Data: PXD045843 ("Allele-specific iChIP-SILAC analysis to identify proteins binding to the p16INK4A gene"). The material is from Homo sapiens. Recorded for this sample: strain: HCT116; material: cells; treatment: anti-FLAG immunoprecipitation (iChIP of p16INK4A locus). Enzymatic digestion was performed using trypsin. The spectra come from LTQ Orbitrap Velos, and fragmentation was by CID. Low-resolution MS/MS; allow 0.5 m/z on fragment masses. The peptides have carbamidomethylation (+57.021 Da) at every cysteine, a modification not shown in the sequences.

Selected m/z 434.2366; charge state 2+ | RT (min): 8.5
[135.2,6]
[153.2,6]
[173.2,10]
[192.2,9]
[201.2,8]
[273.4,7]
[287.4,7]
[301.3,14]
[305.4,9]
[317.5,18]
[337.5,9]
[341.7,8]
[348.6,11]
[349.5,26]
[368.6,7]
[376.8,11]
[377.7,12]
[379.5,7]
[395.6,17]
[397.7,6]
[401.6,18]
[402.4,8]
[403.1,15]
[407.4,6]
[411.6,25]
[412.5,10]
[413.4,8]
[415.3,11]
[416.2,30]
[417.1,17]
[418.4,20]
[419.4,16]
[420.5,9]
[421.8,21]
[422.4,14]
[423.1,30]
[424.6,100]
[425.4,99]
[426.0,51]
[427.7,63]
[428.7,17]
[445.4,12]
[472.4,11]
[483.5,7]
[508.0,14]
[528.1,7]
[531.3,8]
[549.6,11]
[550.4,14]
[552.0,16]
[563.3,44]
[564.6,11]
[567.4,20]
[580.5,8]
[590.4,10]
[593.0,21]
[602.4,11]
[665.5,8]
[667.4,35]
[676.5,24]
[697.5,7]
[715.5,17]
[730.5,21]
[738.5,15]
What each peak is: y1 153.2, y3 337.5, y5 567.4, y6 730.5, b2 301.3, b4 531.3, b5 602.4, b6 715.5, y1-H2O 135.2, b6-H2O 697.5, a2 273.4
Ranked matches:
  HYTEAIK(+6.02) [secure]
Precursor mass error: -0.8 ppm | Matched intensity: 11% | Cleavages seen: 5 of 6 | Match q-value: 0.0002 | Protein: Stress-induced-phosphoprotein 1 (STIP1, P31948) | Residues: 382-388 | Species: Homo sapiens | Observed mass: 866.459 Da